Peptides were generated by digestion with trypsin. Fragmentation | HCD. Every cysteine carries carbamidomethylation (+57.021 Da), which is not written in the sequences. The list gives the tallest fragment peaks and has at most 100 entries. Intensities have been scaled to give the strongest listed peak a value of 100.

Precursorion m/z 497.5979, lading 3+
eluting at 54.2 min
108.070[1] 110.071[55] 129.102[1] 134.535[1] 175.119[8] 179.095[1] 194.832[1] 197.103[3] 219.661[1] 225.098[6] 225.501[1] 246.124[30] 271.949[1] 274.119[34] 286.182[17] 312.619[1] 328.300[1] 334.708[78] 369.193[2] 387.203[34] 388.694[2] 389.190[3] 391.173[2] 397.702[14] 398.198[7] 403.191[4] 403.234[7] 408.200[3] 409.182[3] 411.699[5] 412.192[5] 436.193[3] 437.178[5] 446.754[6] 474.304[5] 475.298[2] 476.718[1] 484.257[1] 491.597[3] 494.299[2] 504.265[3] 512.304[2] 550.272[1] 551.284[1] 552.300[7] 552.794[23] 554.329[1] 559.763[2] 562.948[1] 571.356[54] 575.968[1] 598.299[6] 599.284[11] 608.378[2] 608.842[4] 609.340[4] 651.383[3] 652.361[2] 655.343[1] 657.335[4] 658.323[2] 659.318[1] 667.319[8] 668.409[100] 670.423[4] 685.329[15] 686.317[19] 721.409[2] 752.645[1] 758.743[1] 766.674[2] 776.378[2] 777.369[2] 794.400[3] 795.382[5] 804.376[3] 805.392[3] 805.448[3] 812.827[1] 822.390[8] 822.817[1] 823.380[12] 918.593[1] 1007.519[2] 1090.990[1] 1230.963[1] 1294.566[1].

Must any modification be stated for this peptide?
Yes (cyclisation to pyroglutamate on the N-terminus).

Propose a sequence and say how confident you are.
[Gln->pyro-Glu]-QYLPNSHPPTVVR (confidence 99%)

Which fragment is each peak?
[(668.409, "y6"), (334.708, "y6^2+"), (110.071, "imm(H)"), (571.356, "y5"), (686.317, "b6"), (286.182, "y5^2+"), (823.380, "b7"), (599.284, "b5"), (175.119, "y1"), (403.234, "y7^2+"), (552.300, "y10^2+"), (225.098, "internal SH"), (446.754, "y8^2+"), (412.192, "b7^2+"), (795.382, "a7"), (474.304, "y4"), (609.340, "y11^2+ isotope"), (608.842, "y11^2+"), (651.383, "y6-17"), (197.103, "internal SH-28"), (491.597, "precursor-18^3+"), (436.193, "internal PNSH"), (559.763, "b10^2+"), (494.299, "internal PPTVV"), (658.323, "a6"), (554.329, "y5-17")]

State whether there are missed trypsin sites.
No.

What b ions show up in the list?
b5, b6, b7 and b10.

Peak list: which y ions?
y1, y4, y5, y6, y7, y8, y10 and y11.